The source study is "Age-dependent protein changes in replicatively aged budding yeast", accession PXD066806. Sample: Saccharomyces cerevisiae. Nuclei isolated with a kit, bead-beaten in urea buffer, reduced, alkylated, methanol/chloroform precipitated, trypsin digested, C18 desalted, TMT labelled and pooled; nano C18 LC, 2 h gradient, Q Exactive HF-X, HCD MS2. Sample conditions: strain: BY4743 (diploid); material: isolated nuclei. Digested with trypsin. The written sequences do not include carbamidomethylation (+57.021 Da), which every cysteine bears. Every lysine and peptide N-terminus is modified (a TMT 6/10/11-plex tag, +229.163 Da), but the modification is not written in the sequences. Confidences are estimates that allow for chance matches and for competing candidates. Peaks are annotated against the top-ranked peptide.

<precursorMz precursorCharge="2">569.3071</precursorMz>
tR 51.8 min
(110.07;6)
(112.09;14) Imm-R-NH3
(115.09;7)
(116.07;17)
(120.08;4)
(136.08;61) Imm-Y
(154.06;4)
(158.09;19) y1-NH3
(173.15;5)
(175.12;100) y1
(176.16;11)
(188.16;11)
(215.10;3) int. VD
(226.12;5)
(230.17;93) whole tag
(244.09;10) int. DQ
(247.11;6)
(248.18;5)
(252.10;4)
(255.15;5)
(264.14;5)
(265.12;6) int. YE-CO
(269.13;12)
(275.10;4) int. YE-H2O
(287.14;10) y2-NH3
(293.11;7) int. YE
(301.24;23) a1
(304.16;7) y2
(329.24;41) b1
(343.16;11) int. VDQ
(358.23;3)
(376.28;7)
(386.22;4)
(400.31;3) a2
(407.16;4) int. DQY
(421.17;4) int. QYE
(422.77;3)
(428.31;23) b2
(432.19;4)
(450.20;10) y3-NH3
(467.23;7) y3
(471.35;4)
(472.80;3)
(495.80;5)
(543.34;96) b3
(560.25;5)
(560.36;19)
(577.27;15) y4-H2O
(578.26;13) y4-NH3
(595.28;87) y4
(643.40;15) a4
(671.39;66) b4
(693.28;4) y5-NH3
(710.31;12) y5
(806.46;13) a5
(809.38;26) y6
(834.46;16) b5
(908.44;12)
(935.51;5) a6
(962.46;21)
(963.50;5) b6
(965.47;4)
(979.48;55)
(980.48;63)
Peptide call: VVDQYER [99%]
Chemical formula: C47[13C]4H81N12[15N]O16
Mass error: -2.8 ppm
Explained intensity: 72%
Bond coverage: 6 of 6
Protein match: Histidine biosynthesis trifunctional protein (HIS4, P00815)
Position in protein: 156-162
Taxon: Saccharomyces cerevisiae